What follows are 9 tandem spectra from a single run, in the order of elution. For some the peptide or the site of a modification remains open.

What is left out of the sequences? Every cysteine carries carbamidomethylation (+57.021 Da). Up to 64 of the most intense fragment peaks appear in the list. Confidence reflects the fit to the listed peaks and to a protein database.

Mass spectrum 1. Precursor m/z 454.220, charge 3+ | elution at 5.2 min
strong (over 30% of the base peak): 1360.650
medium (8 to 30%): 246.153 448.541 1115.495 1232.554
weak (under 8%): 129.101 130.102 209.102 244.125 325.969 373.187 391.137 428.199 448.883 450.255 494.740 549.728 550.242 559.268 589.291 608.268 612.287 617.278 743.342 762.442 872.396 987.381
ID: KDEAGDRLDDAR - 90%
Elemental formula: C53H89N19O23; Matched intensity: 37%; Stretches of unproven order: A4-R7, L8-D10, A11-R12
Assignments: 1232.554 [y_11], 448.541 [parent-NH3^3], 246.153 [y_2], 1115.495 [b_10], 559.268 [y_10^2], 494.740 [y_9^2], 244.125 [b_2], 549.728 [b_10-NH3^2], 608.268 [y_11-NH3^2], 589.291 [y_5]

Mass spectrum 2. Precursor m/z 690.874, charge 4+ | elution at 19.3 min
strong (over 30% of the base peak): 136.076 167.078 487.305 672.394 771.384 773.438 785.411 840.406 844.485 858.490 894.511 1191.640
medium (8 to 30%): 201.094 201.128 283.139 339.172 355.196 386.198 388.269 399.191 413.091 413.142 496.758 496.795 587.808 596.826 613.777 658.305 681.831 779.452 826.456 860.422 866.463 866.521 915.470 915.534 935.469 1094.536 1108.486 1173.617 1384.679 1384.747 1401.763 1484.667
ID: VVRLPSQNPPPDTPAPSYATGQVLQK - 60%; something else - 40%
Assignments: 894.511 [b_8], 773.438 [y_7], 672.394 [y_6], 136.076 [Y immonium], 844.485 [y_8], 1191.640 [y_11], 785.411 [b_15^2], 386.198 [int. TGQV], 587.808 [y_11-NH3^2], 1173.617 [y_11-H2O], 1401.763 [b_13], 866.521 [a_8], 1384.747 [b_13-NH3]

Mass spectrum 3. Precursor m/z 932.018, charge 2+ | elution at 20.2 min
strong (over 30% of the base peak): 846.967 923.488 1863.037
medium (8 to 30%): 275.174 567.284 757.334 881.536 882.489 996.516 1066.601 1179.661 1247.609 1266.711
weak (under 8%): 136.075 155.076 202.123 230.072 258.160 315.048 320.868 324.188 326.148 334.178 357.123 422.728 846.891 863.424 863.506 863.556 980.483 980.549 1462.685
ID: VAPTEVSIANLHKDLAGK - 90%
Elemental formula: C82H139N23O26; Matched intensity: 59%; Stretches of unproven order: P3-V6, A9-N10, L11-L15, A16-K18
Assignments: 1863.037 [parent], 846.967 [y_16^2], 1066.601 [y_10], 275.174 [y_3], 881.536 [y_8], 882.489 [y_17^2], 1179.661 [y_11], 1266.711 [y_12], 863.506 [y_8-H2O]

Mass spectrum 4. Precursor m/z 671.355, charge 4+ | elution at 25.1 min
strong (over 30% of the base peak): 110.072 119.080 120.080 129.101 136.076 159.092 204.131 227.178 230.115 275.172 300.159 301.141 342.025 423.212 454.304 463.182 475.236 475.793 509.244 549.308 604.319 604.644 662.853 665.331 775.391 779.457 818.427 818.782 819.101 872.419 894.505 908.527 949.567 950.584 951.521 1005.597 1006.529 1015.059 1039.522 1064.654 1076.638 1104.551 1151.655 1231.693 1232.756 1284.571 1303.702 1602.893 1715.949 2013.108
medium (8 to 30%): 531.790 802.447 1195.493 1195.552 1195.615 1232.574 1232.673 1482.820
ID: TQTSHVQNAISFHPQIATLYAVAGK - 90%
Elemental formula: C120H188N34O36; Matched intensity: 35%; Stretches of unproven order: T1-Q2, T3-V6, Q7-A9, S11-H13, P14-V22, G24-K25
Assignments: 120.080 [F immonium], 129.101 [y_1-H2O], 1231.693 [y_12], 136.076 [Y immonium], 1602.893 [y_15], 110.072 [H immonium], 204.131 [y_2], 230.115 [b_2], 818.427 [y_23^3], 275.172 [y_3], 1015.059 [y_19^2], 1715.949 [y_16], 475.236 [b_9-H2O^2], 1006.529 [y_19-NH3^2], 1195.615 [b_22-H2O^2]

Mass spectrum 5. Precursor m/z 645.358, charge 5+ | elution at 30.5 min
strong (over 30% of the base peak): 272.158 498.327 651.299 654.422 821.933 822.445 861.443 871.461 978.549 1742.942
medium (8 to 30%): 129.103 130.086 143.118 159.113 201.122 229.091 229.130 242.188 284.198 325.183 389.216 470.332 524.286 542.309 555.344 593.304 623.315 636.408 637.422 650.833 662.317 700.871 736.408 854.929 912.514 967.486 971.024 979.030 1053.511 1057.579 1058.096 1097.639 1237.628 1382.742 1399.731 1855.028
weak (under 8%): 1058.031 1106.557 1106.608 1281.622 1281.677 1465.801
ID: TGLLLVGLGGNNGTTLVGSVVANKHNISFQNK - 90%
Elemental formula: C141H236N42O44; Matched intensity: 43%; Stretches of unproven order: T1-L3, V6-G7, L8-N12, G13-T14, G18-V20, A22-N26, S28-F29, Q30-K32
Assignments: 821.933 [y_15^2], 654.422 [b_7], 272.158 [b_3], 498.327 [b_5], 978.549 [y_18^2], 871.461 [y_16^2], 736.408 [y_6], 389.216 [y_3], 650.833 [y_11^2], 1399.731 [y_12], 623.315 [y_5], 129.103 [y_1-H2O], 284.198 [int. GLL], 470.332 [a_5], 636.408 [b_7-H2O], 130.086 [y_1-NH3], 229.091 [int. GGN], 1057.579 [y_20^2], 1382.742 [y_12-NH3], 1855.028 [y_17]

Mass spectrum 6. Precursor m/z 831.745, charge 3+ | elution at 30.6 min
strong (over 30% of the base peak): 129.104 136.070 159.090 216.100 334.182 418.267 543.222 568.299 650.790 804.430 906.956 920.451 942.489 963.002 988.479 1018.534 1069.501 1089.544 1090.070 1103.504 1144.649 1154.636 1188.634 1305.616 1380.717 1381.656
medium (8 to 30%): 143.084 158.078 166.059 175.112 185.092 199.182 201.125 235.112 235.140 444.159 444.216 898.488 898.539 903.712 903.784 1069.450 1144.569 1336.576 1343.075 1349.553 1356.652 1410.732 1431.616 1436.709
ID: PSVNGISSISFVTTDPAELEAACK - 90%
Elemental formula: C107H173N27O39S; Matched intensity: 27%; Stretches of unproven order: P1-S2, V3-I6, S7-S10, P16-K24
Assignments: 988.479 [y_9], 1305.616 [y_12], 129.104 [y_1-H2O], 568.299 [b_6], 942.489 [b_10], 1089.544 [b_11], 1103.504 [y_10], 1188.634 [b_12], 185.092 [b_2]

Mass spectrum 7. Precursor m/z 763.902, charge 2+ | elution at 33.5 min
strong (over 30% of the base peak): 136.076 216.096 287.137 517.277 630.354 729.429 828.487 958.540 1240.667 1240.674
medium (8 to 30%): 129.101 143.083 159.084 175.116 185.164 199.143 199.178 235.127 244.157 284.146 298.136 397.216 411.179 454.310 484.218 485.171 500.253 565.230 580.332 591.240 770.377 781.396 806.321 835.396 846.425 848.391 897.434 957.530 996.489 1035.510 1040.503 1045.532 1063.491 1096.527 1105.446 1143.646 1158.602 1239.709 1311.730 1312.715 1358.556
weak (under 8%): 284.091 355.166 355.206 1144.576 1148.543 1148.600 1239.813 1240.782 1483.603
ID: TNAPWEVVLDINR - 99%
Elemental formula: C68H107N19O21; Matched intensity: 37%; Stretches of unproven order: T1-N2, P4-W5, D10-N12
Assignments: 828.487 [y_7], 287.137 [b_3], 1240.667 [y_10], 630.354 [y_5], 729.429 [y_6], 216.096 [b_2], 517.277 [y_4], 897.434 [b_8], 957.530 [y_8], 175.116 [y_1], 484.218 [int. APWE], 500.253 [y_4-NH3], 1311.730 [y_11]

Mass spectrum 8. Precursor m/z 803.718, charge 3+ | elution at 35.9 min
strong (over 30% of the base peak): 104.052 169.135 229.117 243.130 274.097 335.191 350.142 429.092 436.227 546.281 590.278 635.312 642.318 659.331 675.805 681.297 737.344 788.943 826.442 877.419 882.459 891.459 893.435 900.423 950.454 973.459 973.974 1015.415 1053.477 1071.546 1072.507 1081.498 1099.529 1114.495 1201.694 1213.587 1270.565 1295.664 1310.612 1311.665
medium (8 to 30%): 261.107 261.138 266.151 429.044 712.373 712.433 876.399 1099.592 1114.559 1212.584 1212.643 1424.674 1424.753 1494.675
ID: FRTFLDTSMPVVDYFEEQGK - 90%
Elemental formula: C110H161N25O34S; Matched intensity: 25%; Stretches of unproven order: F1-R2, T3-M9, V12-D13, E16-K20
Assignments: 737.344 [y_6], 1099.529 [b_9], 1310.612 [y_11], 1114.495 [y_9], 104.052 [M immonium], 590.278 [y_5], 900.423 [y_7], 1053.477 [y_18^2], 1081.498 [b_9-H2O], 1213.587 [y_10], 1295.664 [b_11]

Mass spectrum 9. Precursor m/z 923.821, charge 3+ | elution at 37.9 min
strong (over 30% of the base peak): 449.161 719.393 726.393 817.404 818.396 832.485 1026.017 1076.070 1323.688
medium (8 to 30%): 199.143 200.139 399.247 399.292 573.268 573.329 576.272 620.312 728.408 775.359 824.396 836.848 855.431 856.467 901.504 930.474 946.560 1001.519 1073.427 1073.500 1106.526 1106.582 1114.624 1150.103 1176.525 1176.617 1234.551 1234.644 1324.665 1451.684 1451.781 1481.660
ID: IDLESGKISDFIKFDTGALVMVTGGR - 90%
Elemental formula: C123H201N31O39S; Matched intensity: 29%; Stretches of unproven order: I1-E4, G6-I8, S9-I12, D15-A18, M21-R26
Assignments: 719.393 [y_7], 726.393 [y_14^2], 832.485 [y_8], 1323.688 [y_13], 620.312 [y_6], 856.467 [b_8], 1150.103 [y_22^2], 1176.617 [y_12], 1106.582 [y_21^2], 1451.781 [y_14]

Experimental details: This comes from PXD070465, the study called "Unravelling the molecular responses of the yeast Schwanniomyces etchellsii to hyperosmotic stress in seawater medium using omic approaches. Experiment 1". Conditions of this sample: organism: Schwanniomyces etchellsii; strain: CECT 11406; material: yeast cells. Proteolytic enzyme: trypsin. Instrument of acquisition: TripleTOF 6600+.